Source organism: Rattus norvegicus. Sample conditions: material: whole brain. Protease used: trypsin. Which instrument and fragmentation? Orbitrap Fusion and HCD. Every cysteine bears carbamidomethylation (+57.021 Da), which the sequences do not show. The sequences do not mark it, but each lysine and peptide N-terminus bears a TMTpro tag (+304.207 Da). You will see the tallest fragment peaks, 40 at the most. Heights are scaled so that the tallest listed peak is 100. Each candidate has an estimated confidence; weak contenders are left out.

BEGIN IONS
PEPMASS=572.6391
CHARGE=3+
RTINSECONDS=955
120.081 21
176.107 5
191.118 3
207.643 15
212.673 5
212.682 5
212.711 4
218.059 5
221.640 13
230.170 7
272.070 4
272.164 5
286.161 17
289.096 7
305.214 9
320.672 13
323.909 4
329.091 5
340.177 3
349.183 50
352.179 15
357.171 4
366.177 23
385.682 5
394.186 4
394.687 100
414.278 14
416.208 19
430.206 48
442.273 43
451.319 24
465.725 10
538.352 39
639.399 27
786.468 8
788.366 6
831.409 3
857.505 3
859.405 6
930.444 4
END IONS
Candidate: HECGAAFTSK [0.99]
Modifications: only the fixed ones
Molecular formula: C62[13C]14H120N16[15N]4O22S
Cleavages seen: 9 of 9
Order not shown by the fragments: none
Identified fragments:
ion	m/z
immonium F	120.08
int. CG	218.06
b1^2	221.64
b2^2	286.16
int. CGA	289.10
whole tag	305.21
b3-H2O^2	357.17
b3^2	366.18
b4-H2O^2	385.68
b4^2	394.69
a1	414.28
b5^2	430.21
b1	442.27
y1	451.32
b6^2	465.73
y2	538.35
y3	639.40
y4	786.47
b4	788.37
a5	831.41
y5	857.51
b5	859.41
b6	930.44